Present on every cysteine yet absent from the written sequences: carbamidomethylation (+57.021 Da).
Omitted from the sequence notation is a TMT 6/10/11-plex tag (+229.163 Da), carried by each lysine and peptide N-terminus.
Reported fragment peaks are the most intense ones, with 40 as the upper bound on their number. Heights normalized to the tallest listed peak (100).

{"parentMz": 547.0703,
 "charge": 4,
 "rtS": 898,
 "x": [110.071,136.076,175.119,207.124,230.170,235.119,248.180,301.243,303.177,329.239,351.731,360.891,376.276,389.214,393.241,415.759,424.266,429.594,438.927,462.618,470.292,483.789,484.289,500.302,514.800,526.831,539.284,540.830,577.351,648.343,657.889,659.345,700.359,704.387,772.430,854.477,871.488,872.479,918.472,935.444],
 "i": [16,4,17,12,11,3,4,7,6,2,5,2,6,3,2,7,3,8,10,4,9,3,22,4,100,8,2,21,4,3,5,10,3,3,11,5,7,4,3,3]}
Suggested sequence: KDQHLPHVIINEQR (very strong)
Modifications: only the fixed ones
Chemical formula: C91[13C]8H163N27[15N]2O26
Monoisotopic mass: 2184.2533 Da
Precursor mass error: -0.6 ppm
Bonds covered: 10 of 13
Protein: UTP14A small subunit processome component (UTP14A, A0A8V0YPS6)
Observed mass: 2184.252 Da
Order not fixed by the main ion series: K1-D2, I10-E12
What each peak is:
imm. H: 110.071
y1: 175.119
internal PH-CO: 207.124
tag ion: 230.170
internal PH: 235.119
y2: 303.177
b2++: 351.731
b5+++: 360.891
b6+++: 393.241
b3++: 415.759
b7+++: 438.927
b4++: 484.289
b5++: 540.830
b7++: 657.889
y5: 659.345
y6: 772.430
y7-NH3: 854.477

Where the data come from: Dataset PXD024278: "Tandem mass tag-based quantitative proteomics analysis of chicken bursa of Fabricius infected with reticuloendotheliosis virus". The sample was obtained from Gallus gallus. The sample: strain: specific-pathogen-free chicken; material: bursa of Fabricius; fraction: 5. Enzymatic digestion was performed using trypsin. Data were collected with HCD fragmentation on Q Exactive Plus.